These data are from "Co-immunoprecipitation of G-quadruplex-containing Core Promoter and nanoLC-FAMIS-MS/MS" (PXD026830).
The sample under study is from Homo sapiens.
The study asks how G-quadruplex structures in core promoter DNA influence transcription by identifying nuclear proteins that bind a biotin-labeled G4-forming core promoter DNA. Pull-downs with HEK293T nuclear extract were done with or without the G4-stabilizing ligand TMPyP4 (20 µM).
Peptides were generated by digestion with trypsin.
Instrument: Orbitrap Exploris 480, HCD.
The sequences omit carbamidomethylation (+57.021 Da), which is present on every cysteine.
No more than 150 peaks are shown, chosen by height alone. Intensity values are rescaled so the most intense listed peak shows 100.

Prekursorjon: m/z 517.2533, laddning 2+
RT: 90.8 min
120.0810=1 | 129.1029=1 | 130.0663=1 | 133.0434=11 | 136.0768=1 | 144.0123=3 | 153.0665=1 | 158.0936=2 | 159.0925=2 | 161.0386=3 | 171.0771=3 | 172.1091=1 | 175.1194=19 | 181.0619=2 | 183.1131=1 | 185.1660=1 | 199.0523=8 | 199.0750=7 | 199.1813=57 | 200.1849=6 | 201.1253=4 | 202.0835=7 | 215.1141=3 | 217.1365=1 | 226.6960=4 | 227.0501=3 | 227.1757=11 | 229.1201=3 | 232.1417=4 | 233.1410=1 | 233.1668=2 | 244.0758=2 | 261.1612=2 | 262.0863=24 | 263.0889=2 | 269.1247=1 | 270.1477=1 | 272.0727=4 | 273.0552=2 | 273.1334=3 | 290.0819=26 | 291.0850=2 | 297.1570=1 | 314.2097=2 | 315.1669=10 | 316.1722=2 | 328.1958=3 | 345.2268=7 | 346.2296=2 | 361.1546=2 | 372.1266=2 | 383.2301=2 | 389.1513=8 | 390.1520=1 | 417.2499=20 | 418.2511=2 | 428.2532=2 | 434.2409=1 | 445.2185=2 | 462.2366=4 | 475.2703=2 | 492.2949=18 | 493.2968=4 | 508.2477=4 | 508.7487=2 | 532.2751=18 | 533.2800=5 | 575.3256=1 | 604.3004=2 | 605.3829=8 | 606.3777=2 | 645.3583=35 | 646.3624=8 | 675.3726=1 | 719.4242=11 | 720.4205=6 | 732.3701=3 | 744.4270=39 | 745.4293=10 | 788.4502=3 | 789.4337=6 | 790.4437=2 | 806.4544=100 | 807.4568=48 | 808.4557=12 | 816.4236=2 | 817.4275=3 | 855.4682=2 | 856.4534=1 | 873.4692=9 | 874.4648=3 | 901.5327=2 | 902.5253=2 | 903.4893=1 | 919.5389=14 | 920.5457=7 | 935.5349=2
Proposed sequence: CEVLDLER
Confidence in the match: very high, 99%
Modifications: only the fixed ones
Formula: C42H72N12O16S
Mass error: +1.0 ppm
Bond coverage: 6 of 7
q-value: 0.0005
Taxon: Homo sapiens
Measured neutral mass: 1032.492 Da
Interpreted peaks: 133.0434 -> a1; 158.0936 -> y1-17; 175.1194 -> y1; 262.0863 -> a2; 263.0889 -> a2 isotope; 272.0727 -> b2-18; 290.0819 -> b2; 291.0850 -> b2 isotope; 361.1546 -> a3; 389.1513 -> b3; 390.1520 -> b3 isotope; 417.2499 -> y3; 418.2511 -> y3 isotope; 508.2477 -> precursor-18^2; 508.7487 -> precursor-18^2 isotope; 532.2751 -> y4; 533.2800 -> y4 isotope; 645.3583 -> y5; 646.3624 -> y5 isotope; 744.4270 -> y6; 745.4293 -> y6 isotope; 855.4682 -> y7-18; 873.4692 -> y7; 874.4648 -> y7 isotope